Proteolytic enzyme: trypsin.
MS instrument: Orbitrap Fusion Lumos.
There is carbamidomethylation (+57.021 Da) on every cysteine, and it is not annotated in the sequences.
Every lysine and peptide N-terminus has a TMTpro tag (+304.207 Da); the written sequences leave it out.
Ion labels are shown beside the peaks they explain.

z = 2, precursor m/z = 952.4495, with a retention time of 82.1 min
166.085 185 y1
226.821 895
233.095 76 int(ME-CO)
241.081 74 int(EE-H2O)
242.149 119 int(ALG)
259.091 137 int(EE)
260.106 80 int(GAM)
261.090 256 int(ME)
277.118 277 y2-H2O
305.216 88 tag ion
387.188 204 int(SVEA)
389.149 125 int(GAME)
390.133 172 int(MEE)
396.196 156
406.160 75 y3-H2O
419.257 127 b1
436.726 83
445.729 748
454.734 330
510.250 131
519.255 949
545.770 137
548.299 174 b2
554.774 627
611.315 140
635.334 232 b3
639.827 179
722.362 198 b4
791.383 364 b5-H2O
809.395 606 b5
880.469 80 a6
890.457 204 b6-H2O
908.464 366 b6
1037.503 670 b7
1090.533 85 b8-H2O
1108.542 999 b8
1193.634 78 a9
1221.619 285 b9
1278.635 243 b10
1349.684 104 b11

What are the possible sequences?
NESSSVEALGAMEEF - 0.99

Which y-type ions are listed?
y1.

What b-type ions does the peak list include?
b1, b2, b3, b4, b5, b6, b7, b8, b9, b10 and b11.

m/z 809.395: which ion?
The peak at m/z 809.395 is b5: the first 5 residues (NESSS), charge 1+.

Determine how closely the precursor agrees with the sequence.
The calculated m/z comes out at 952.4494, for an error of +0.1 ppm.